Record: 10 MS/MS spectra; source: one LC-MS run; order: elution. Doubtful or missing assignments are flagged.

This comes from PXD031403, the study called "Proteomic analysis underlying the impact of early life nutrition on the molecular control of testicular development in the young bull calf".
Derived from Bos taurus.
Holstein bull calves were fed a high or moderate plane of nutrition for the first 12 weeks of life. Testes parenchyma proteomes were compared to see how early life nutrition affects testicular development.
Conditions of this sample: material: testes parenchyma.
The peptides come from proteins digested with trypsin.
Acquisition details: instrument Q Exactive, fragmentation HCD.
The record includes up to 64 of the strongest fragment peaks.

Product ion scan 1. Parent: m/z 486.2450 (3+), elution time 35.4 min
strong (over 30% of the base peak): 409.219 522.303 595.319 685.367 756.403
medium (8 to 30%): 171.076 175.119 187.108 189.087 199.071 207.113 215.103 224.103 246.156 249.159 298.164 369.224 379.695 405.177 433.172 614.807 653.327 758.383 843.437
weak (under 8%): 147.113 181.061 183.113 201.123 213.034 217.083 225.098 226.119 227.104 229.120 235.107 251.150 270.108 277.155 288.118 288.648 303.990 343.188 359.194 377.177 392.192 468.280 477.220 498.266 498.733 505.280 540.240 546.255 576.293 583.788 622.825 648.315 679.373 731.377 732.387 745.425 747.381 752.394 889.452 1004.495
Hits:
* LDPQNHVLYSN[Deamidated]R 0.90
Fragment matches:
- 175.119: y1
- 201.123: a2
- 229.120: b2
- 377.177: y3
- 540.240: y4
- 614.807: y10^2
- 653.327: y5
- 752.394: y6
- 889.452: y7

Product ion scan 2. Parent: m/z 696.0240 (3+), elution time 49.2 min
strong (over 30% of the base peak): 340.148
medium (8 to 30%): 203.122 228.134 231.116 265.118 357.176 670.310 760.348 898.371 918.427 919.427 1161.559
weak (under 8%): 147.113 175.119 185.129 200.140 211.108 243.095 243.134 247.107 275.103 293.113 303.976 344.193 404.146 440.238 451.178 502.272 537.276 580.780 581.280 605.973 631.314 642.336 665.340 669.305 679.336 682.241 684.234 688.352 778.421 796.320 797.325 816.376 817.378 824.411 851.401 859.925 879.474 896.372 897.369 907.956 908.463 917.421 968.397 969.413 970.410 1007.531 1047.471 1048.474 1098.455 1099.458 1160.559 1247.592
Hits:
* LASPAAAEKPDLAGYEAQGAR 0.90
Fragment matches:
- 175.119: y1
- 185.129: b2
- 502.272: y5
- 631.314: y6
- 688.352: y13^2
- 851.401: y8
- 907.956: y18^2
- 908.463: y18^2 13C
- 1247.592: y12

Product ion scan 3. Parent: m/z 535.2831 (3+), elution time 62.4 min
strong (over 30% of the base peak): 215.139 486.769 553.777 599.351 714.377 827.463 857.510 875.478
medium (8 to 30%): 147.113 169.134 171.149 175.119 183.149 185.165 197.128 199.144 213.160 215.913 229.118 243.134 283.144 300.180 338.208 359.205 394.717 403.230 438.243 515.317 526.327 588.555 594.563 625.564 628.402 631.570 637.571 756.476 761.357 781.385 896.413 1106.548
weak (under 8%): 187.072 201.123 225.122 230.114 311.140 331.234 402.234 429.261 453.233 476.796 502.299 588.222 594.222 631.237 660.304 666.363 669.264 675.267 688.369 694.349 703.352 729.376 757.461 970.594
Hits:
* VVEGLPIN[Deamidated]DFSREK 0.85
Fragment matches:
- 147.113: y1
- 171.149: a2
- 199.144: b2
- 553.777: y9^2
- 666.363: y5
- 694.349: y12-H2O^2
- 703.352: y12^2
- 781.385: y6
- 896.413: y7
- 1106.548: y9

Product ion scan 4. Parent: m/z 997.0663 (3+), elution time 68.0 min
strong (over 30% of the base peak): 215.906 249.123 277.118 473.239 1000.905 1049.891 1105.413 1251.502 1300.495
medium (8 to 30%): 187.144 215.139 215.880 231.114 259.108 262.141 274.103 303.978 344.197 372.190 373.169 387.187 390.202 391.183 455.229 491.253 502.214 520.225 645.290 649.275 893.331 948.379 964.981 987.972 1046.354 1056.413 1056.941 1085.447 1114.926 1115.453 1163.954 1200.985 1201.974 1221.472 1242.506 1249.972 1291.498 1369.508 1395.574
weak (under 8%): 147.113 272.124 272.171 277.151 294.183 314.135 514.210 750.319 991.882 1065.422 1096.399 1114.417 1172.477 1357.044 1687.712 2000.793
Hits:
* EFITGDVEPTDAESEWHS[Phospho]ETEEEDK 0.98
Fragment matches:
- 147.113: y1
- 187.144: int(IT-CO)
- 215.139: int(IT)
- 249.123: a2
- 259.108: b2-H2O
- 262.141: y2
- 272.124: int(GDV)
- 274.103: int(TGD)
- 277.118: b2
- 314.135: int(PTD)
- 372.190: b3-H2O
- 373.169: y3-H2O
- 387.187: int(ITGD)
- 390.202: b3
- 391.183: y3
- 473.239: b4-H2O
- 491.253: b4
- 502.214: y4-H2O
- 520.225: y4
- 645.290: b6-H2O
- 649.275: y5
- 750.319: y6
- 893.331: y14^2
- 948.379: y8-H3PO4
- 1000.905: y17-H3PO4^2
- 1046.354: y8
- 1049.891: y17^2
- 1065.422: y18-H3PO4^2
- 1085.447: y9-H3PO4
- 1105.413: y18-H2O^2
- 1114.417: y18^2
- 1163.954: y19^2
- 1172.477: y20-H3PO4^2
- 1200.985: y21-H3PO4^2
- 1221.472: y20^2
- 1249.972: y21^2
- 1251.502: y22-H3PO4^2
- 1291.498: y22-H2O^2
- 1300.495: y22^2
- 1357.044: y23^2
- 1369.508: y10
- 2000.793: y17-H3PO4

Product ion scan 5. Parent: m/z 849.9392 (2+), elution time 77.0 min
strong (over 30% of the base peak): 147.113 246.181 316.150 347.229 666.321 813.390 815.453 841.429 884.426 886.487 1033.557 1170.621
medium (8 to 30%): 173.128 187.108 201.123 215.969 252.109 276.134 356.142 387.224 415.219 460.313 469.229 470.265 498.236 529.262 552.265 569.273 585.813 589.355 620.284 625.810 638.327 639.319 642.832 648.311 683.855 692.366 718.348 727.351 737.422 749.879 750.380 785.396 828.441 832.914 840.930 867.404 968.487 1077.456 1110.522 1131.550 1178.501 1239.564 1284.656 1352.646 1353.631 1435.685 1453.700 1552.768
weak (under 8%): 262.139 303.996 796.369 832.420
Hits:
* SLDVNHFAPEELTVK 0.99
Fragment matches:
- 147.113: y1
- 173.128: a2
- 201.123: b2
- 246.181: y2
- 252.109: int(NH)
- 316.150: b3
- 347.229: y3
- 387.224: a4
- 415.219: b4
- 460.313: y4
- 469.229: int(PEEL)
- 529.262: b5
- 585.813: y10^2
- 589.355: y5
- 620.284: b11^2
- 638.327: a6
- 642.832: y11^2
- 648.311: b6-H2O
- 666.321: b6
- 683.855: y12-NH3^2
- 692.366: y12^2
- 718.348: b13-H2O^2
- 727.351: b13^2
- 749.879: y13^2
- 750.380: y13^2 13C
- 785.396: a7
- 796.369: b7-NH3
- 813.390: b7
- 815.453: y7
- 840.930: parent-H2O^2
- 841.429: parent-NH3^2
- 867.404: b8-NH3
- 884.426: b8
- 886.487: y8
- 1033.557: y9
- 1110.522: b10
- 1170.621: y10
- 1239.564: b11
- 1284.656: y11
- 1352.646: b12
- 1435.685: b13-H2O
- 1453.700: b13
- 1552.768: b14

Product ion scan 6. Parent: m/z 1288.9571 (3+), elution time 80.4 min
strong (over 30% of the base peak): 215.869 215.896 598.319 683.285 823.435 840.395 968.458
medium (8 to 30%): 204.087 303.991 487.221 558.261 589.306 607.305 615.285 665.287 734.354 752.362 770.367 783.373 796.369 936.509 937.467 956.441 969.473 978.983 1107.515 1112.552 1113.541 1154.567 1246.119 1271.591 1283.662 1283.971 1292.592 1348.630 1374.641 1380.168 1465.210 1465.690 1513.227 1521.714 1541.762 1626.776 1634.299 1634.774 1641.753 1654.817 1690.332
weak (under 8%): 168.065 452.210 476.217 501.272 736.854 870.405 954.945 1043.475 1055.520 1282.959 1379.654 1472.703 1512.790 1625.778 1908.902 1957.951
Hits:
* GRTGDAGPAGPP[Oxidation]GP[Oxidation]PGP[Oxidation]PGPP[Oxidation]GPPSGGYDLSFLPQPPQEK 0.10
* GRTGDAGPAGPP[Oxidation]GPP[Oxidation]GP[Oxidation]PGP[Oxidation]PGPPSGGYDLSFLPQPPQEK 0.10
* GRTGDAGPAGPP[Oxidation]GP[Oxidation]PGPP[Oxidation]GP[Oxidation]PGPPSGGYDLSFLPQPPQEK 0.10
These differ only in where the modification sits.
Fragment matches (top candidate):
- 452.210: int(PPQE)
- 487.221: b5
- 501.272: y4
- 558.261: b6
- 598.319: y5
- 615.285: b7
- 783.373: b9
- 823.435: y7
- 840.395: b10
- 936.509: y8
- 937.467: b11
- 954.945: b22^2
- 978.983: y18^2
- 1043.475: b24-NH3^2
- 1055.520: y20-NH3^2
- 1107.515: b13
- 1112.552: y21^2
- 1246.119: y24^2
- 1282.959: parent-H2O^3
- 1374.641: b16
- 1379.654: y27^2
- 1513.227: y30^2
- 1521.714: b33^2
- 1541.762: y31^2
- 1625.778: y33^2
- 1634.299: b35^2
- 1641.753: b19
- 1908.902: b22

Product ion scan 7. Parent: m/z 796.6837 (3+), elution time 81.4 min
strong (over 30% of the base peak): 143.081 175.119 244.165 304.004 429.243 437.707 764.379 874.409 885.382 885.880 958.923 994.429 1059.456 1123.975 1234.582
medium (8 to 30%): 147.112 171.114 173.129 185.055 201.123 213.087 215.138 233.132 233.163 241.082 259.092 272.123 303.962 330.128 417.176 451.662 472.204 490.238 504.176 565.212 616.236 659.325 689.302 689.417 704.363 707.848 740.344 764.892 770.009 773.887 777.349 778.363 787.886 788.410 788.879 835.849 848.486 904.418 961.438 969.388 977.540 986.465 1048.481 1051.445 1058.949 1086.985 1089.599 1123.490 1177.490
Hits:
* AAEEAFVNDIEESSPGTEWER with a sodium ion in place of a proton (+21.982 Da) (unlocalised) 0.90
Fragment matches:
- 143.081: b2
- 175.119: y1
- 241.082: int(EE-H2O)
- 259.092: int(EE)
- 272.123: b3
- 330.128: int(AEE)
- 417.176: int(TEW)
- 437.707: y7^2
- 472.204: b5
- 490.238: y3
- 777.349: y6
- 835.849: y14^2
- 874.409: y7
- 885.382: y15^2
- 885.880: y15^2 13C
- 958.923: y16^2
- 961.438: y8
- 969.388: b9
- 994.429: y17^2
- 1048.481: y9
- 1058.949: y18^2
- 1059.456: y18^2 13C
- 1123.490: y19^2
- 1177.490: y10

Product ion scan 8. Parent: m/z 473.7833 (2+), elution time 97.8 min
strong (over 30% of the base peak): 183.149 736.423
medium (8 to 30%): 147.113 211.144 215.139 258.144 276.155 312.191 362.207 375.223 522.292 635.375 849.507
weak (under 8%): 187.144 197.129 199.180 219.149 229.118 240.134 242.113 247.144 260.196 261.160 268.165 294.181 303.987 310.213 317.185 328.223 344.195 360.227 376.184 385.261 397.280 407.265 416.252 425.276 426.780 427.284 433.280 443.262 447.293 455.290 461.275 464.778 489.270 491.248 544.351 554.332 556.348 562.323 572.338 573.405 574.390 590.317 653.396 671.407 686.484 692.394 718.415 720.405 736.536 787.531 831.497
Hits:
* PITLFVEK 0.99
Fragment matches:
- 147.113: y1
- 183.149: a2
- 187.144: int(IT-CO)
- 197.129: int(IT-H2O)
- 211.144: b2
- 215.139: int(IT)
- 219.149: int(FV-CO)
- 229.118: int(VE)
- 247.144: int(FV)
- 258.144: y2-H2O
- 261.160: int(LF)
- 276.155: y2
- 294.181: b3-H2O
- 310.213: int(ITL-H2O)
- 312.191: b3
- 328.223: int(ITL)
- 344.195: int(TLF-H2O)
- 360.227: int(LFV)
- 362.207: int(TLF)
- 375.223: y3
- 376.184: int(FVE)
- 397.280: a4
- 407.265: b4-H2O
- 416.252: y7-H2O^2
- 425.276: b4
- 461.275: int(TLFV)
- 464.778: parent-H2O^2
- 489.270: int(LFVE)
- 522.292: y4
- 544.351: a5
- 554.332: b5-H2O
- 572.338: b5
- 635.375: y5
- 653.396: b6-H2O
- 671.407: b6
- 718.415: y6-H2O
- 736.423: y6
- 831.497: y7-H2O
- 849.507: y7

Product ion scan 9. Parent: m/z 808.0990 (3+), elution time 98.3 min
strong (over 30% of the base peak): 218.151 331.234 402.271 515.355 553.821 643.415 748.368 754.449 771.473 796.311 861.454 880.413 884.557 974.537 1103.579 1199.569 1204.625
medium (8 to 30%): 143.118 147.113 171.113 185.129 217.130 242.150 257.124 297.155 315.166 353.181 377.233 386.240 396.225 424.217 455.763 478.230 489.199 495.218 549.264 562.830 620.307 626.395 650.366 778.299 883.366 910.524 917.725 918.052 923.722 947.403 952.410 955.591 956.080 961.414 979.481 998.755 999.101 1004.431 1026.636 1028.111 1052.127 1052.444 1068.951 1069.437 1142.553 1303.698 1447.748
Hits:
* PGLREPLFITVGYVDDTQFVR 0.90
Fragment matches:
- 455.763: b8^2
- 553.821: b10-H2O^2
- 562.830: b10^2
- 650.366: b6
- 748.368: y6-NH3
- 880.413: y7
- 910.524: b8
- 979.481: y8
- 1142.553: y9
- 1199.569: y10

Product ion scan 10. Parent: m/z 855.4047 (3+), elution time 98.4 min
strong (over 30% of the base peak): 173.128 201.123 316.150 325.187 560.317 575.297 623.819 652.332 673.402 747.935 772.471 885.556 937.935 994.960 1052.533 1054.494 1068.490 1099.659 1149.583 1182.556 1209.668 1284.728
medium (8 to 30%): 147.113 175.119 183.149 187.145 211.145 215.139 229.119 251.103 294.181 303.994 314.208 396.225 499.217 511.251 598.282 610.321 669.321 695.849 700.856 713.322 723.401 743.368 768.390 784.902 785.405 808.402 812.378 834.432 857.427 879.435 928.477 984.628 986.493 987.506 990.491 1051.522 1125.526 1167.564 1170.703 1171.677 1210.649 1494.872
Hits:
* SLDLFN[Deamidated]C[Carbamidomethyl]EVTNLNDYRESVFK 0.70
* SLDLFNC[Carbamidomethyl]EVTN[Deamidated]LNDYRESVFK 0.05
* SLDLFNC[Carbamidomethyl]EVTNLN[Deamidated]DYRESVFK 0.05
These differ only in where the modification sits.
Fragment matches (top candidate):
- 147.113: y1
- 173.128: a2
- 201.123: b2
- 294.181: y2
- 316.150: b3
- 743.368: y12^2
- 857.427: y14^2
- 994.960: y16^2
- 1068.490: y17^2